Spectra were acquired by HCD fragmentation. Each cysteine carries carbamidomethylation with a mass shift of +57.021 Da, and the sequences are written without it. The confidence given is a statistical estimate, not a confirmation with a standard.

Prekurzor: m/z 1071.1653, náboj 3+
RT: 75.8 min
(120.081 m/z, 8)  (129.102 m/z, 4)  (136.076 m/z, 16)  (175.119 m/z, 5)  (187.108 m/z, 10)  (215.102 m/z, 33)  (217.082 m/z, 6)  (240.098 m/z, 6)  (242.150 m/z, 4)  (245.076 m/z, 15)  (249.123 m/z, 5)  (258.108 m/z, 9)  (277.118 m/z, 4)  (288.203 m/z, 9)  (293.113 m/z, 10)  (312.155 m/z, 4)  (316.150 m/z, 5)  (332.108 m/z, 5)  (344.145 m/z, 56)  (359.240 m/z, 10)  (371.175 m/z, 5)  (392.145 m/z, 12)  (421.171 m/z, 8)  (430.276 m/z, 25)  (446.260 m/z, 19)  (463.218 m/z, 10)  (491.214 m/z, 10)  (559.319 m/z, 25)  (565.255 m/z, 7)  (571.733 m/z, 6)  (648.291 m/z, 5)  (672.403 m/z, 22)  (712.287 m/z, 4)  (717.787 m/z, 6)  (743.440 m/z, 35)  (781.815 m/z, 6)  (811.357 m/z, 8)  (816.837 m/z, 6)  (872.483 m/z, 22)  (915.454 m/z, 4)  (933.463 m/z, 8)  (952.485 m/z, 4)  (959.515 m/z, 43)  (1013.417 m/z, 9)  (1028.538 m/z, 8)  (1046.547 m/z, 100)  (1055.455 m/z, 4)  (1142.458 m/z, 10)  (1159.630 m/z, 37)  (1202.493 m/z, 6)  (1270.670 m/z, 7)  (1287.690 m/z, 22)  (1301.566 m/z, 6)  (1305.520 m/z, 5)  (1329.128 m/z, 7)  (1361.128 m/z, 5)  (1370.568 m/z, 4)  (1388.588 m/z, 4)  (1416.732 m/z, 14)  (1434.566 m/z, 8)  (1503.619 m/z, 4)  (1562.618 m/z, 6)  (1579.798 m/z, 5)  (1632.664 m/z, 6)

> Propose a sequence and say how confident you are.
VDEFPLCGHM[+15.9949]VSDEYEQLSSEALEAARI, probability 0.99

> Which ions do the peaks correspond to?
120.081,imm(F)
136.076,imm(Y)
187.108,a2
215.102,b2
217.082,int SE
240.098,int EQ-H2O
242.150,int QL
245.076,int DE
249.123,int EF-CO
258.108,int EQ
277.118,int EF
288.203,y2
293.113,int EY
316.150,a3
332.108,int SDE
344.145,b3
359.240,y3
371.175,int PLC
392.145,int DEF
421.171,int YEQ
430.276,y4
463.218,a4
491.214,b4
559.319,y5
565.255,int PLCGH
672.403,y6
712.287,int PLCGHM[+15.9949]
743.440,y7
816.837,b14++
872.483,y8
959.515,y9
1028.538,y10-H2O
1046.547,y10
1055.455,b9
1159.630,y11
1202.493,b10
1270.670,y12-NH3
1287.690,y12
1301.566,b11
1329.128,y24-CH4SO++
1361.128,y24++
1388.588,b12
1416.732,y13
1503.619,b13
1579.798,y14
1632.664,b14

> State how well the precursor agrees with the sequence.
Calc. m/z 1071.1568, error +7.9 ppm.

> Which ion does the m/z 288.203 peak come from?
Assignment for m/z 288.203: y2, i.e. the last 2 residues (RI), charge 1+.

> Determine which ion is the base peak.
mz=1046.547; ion=y10; description=the last 10 residues (SSEALEAARI), charge 1+

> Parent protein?
Large ribosomal subunit protein uL16 (RPL10, P27635), residues 43 to 70.